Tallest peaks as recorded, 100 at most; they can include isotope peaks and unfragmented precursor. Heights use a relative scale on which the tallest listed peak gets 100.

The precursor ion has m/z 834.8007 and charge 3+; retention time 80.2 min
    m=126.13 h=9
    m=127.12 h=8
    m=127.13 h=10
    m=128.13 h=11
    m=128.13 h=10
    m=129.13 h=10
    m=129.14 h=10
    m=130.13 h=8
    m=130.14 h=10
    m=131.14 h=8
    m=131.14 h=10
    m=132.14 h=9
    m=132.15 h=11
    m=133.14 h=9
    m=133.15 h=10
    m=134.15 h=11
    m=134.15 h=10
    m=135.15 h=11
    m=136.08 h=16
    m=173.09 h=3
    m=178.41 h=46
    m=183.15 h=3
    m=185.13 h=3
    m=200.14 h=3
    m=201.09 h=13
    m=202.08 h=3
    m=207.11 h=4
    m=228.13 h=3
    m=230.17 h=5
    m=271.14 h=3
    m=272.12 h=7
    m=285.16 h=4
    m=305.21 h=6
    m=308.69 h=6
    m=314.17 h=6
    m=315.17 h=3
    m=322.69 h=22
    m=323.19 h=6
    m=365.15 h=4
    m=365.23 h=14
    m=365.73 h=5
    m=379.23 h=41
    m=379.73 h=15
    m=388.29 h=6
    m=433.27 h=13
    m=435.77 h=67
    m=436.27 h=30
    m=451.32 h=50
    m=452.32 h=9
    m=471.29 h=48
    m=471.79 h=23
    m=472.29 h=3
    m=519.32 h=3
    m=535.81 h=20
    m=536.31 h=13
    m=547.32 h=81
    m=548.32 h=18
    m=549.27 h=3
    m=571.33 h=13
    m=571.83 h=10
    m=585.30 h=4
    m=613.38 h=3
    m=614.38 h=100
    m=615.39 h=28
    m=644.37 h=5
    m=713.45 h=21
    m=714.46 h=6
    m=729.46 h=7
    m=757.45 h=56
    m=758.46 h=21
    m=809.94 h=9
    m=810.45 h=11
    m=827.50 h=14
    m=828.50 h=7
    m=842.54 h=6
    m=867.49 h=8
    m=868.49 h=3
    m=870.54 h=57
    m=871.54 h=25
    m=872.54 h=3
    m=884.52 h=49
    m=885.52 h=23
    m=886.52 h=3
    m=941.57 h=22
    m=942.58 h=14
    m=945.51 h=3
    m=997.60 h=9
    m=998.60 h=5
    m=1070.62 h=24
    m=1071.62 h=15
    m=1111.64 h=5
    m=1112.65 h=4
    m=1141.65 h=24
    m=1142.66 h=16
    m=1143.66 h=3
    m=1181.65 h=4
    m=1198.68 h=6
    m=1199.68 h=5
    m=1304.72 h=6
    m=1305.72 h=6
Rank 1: [TMTpro]-QNPLLAEAYSNLGNVYK[TMTpro]
Reliability: 0.99
Alternative assignments: n/a
Modified residues: a TMTpro tag on the N-terminus and a TMTpro tag on K17
Calculated monoisotopic mass: 2501.3775 Da
Error: +1.1 ppm
Backbone bonds with an ion: 16 of 16
From protein: UDP-N-acetylglucosamine--peptide N-acetylglucosaminyltransferase 110 kDa subunit (OGT, O15294)
Location: 84-100
Precursor neutral mass: 2501.380 Da
Marked peaks: 126.13 (reporter ion); 127.12 (reporter ion); 127.13 (reporter ion); 128.13 (reporter ion); 128.13 (reporter ion); 129.13 (reporter ion); 129.14 (reporter ion); 130.13 (reporter ion); 130.14 (reporter ion); 131.14 (reporter ion); 131.14 (reporter ion); 132.14 (reporter ion); 132.15 (reporter ion); 133.14 (reporter ion); 133.15 (reporter ion); 134.15 (reporter ion); 134.15 (reporter ion); 135.15 (reporter ion); 136.08 (imm. Y); 173.09 (int AE-CO); 185.13 (int LA); 200.14 (int NL-CO); 201.09 (int AE); 202.08 (int SN); 228.13 (int NL); 271.14 (int GNV); 272.12 (int AEA); 285.16 (int NLG); 305.21 (whole tag); 314.17 (int LAE); 315.17 (int SNL); 365.15 (int YSN); 433.27 (b1); 451.32 (y1); 452.32 (y1 iso1); 519.32 (a2); 547.32 (b2); 548.32 (b2 iso1); 614.38 (y2); 615.39 (y2 iso1); 644.37 (b3); 713.45 (y3); 714.46 (y3 iso1); 729.46 (a4); 757.45 (b4); 758.46 (b4 iso1); 827.50 (y4); 828.50 (y4 iso1); 842.54 (a5); 867.49 (y5-NH3); 868.49 (y5-NH3 iso1); 870.54 (b5); 871.54 (b5 iso1); 872.54 (b5 iso2); 884.52 (y5); 885.52 (y5 iso1); 886.52 (y5 iso2); 941.57 (b6); 942.58 (b6 iso1); 997.60 (y6); 998.60 (y6 iso1); 1070.62 (b7); 1071.62 (b7 iso1); 1111.64 (y7); 1112.65 (y7 iso1); 1141.65 (b8); 1142.66 (b8 iso1); 1143.66 (b8 iso2); 1181.65 (y8-NH3); 1198.68 (y8); 1199.68 (y8 iso1); 1304.72 (b9); 1305.72 (b9 iso1)

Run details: This one is from Homo sapiens. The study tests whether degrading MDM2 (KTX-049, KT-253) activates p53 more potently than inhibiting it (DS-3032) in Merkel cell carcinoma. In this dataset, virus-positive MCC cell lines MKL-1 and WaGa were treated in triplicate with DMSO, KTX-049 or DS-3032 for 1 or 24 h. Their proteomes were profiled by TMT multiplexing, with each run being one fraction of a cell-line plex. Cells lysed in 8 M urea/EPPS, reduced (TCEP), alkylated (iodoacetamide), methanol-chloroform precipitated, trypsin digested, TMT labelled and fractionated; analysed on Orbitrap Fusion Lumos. Peptides were generated by digestion with trypsin. Instrument = Orbitrap Fusion Lumos; fragmentation = HCD.